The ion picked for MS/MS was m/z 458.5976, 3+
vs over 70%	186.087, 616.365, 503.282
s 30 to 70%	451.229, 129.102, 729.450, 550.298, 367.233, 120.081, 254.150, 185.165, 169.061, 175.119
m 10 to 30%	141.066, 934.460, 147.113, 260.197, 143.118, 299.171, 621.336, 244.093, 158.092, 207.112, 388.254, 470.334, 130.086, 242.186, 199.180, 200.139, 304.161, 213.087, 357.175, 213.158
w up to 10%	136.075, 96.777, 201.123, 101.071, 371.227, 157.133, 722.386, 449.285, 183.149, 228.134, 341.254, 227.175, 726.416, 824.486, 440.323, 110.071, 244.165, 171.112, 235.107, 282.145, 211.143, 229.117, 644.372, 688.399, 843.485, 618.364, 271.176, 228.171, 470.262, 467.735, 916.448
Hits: {"VIKVPDTAVFER": "secure, 99%"}
Theoretical neutral mass: 1372.7715 Da | Intensity explained: 27% | Bonds covered: 9 of 11 | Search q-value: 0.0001 | Measured neutral mass: 1372.771 Da | Residues the ladder does not order: V1-I2, P5-D6
Fragment assignments: y_1 at 175.119, y_2 at 304.161, y_3 at 451.229, y_4 at 550.298, y_5 at 621.336, y_6 at 722.386, y_8 at 934.460, y_8(2+) at 467.735, b_2 at 213.158, b_3 at 341.254, b_4 at 440.323, b_8 at 824.486, y_1-NH3 at 158.092, y_8-H2O at 916.448, a_2 at 185.165, immonium F at 120.081

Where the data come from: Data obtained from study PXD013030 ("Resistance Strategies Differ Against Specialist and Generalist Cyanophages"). Sample details: organism: Synechococcus; treatment: cyanophage infection. Proteins were proteolysed with trypsin. Recorded with HCD fragmentation (instrument: Q Exactive).